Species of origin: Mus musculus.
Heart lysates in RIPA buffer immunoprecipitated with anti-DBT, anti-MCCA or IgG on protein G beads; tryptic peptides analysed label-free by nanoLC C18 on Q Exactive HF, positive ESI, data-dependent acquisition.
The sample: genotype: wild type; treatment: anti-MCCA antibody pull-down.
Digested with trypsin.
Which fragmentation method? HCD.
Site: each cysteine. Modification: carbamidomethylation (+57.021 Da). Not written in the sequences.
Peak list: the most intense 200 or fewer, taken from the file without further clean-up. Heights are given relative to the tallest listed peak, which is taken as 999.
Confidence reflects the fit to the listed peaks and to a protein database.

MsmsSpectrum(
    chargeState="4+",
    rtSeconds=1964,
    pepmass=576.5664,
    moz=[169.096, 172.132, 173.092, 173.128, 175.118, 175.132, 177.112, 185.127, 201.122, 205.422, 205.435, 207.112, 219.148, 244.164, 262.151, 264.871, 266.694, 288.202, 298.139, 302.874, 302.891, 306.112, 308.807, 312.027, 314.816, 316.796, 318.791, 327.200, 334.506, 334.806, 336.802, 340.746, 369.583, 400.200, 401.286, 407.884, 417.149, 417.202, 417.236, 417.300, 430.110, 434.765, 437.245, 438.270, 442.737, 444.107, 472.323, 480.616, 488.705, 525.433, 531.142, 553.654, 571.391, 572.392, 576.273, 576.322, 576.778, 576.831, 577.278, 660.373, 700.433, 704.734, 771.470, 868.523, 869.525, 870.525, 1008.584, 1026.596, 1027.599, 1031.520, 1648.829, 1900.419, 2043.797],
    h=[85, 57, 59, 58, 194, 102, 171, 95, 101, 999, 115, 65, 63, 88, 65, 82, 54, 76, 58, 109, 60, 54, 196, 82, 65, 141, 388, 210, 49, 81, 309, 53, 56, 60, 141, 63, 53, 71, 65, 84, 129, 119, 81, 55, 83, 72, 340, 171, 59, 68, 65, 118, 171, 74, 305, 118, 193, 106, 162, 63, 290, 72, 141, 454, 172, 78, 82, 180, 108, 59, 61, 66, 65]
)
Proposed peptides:
1. ALIGM[+15.9949]TAGATGAFVGTPAEVALIR	0.90
Modifications: oxidation on M5
Chemical formula: C102H171N27O31S
Theoretical neutral mass: 2302.2355 Da
Intensity explained: 31%
Bonds covered: 11 of 23
Order not shown by the fragments: A1-L2, I3-A12, F13-V14, G15-T16
Annotated peaks:
175.118: y1
185.127: b2
288.202: y2
298.139: PAE internal
306.112: GM[+15.9949]T internal
401.286: y3
434.765: y8++
438.270: b5-CH4SO
472.323: y4
571.391: y5
572.392: y5 M+1
700.433: y6
771.470: y7
868.523: y8
869.525: y8 M+1
870.525: y8 M+2
1008.584: y10-H2O
1026.596: y10
1027.599: y10 M+1
1031.520: b12